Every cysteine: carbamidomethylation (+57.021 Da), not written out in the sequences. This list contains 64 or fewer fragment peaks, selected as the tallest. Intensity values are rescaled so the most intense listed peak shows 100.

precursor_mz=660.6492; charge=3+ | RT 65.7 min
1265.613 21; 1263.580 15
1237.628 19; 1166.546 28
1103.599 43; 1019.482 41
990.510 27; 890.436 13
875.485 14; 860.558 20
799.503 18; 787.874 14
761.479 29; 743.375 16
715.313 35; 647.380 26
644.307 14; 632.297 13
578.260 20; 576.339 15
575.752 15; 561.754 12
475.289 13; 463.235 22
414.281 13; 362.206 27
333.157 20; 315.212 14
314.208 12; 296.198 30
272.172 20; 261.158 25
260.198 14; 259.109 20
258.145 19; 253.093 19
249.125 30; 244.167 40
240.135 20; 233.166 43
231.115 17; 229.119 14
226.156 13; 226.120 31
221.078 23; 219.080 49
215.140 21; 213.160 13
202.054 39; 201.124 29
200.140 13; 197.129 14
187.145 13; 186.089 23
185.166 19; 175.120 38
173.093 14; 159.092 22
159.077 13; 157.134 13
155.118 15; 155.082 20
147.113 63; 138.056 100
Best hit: VGSDREVFEFVHDGMQK
Conf.: very strong
Could also be: n/a
Modified residues: none
Share of listed intensity explained: 26%
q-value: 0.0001
From protein: 3-hydroxy-5-phosphonooxypentane-2,4-dione thiolase (fba, Q1Q2R8)
Residues: 199-215
Taxon: Kuenenia stuttgartiensis
Measured neutral mass: 1978.926 Da
Order not shown by the fragments: V1-E6, M15-Q16
Ions assigned: y(1) at 147.113, b(3)-H2O at 226.120, b(5)-H2O++ at 249.125, y(2)-NH3 at 258.145, y(4) at 463.235, y(5) at 578.260, b(6) at 644.307, y(6) at 715.313, b(7) at 743.375, b(14)++ at 787.874, b(8) at 890.436, b(9) at 1019.482, b(10) at 1166.546, a(11) at 1237.628, b(11) at 1265.613
Further peaks fit a co-eluting peptide: AM[+15.9949]LDDIATLTGGK, charge 2, m/z 661.34; its peaks: b(2) at 219.080, y(3) at 261.158, y(4) at 362.206, y(5) at 475.289, y(6) at 576.339, y(9) at 875.485, y(10) at 990.510, y(11) at 1103.599

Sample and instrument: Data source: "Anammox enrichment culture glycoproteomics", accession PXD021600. The study's record names Candidatus Kuenenia stuttgartensis and Candidatus Brocadia sapporoensis. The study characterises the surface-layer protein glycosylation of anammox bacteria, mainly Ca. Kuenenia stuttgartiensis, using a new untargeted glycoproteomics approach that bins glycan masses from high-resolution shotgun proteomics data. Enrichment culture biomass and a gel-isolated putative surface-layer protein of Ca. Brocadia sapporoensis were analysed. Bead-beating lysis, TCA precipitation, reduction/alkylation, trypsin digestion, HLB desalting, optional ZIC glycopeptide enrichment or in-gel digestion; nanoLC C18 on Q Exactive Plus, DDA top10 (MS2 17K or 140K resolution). Conditions of this sample: material: enrichment culture biomass. Proteins were subjected to digestion with trypsin. Note that fragmentation was by HCD.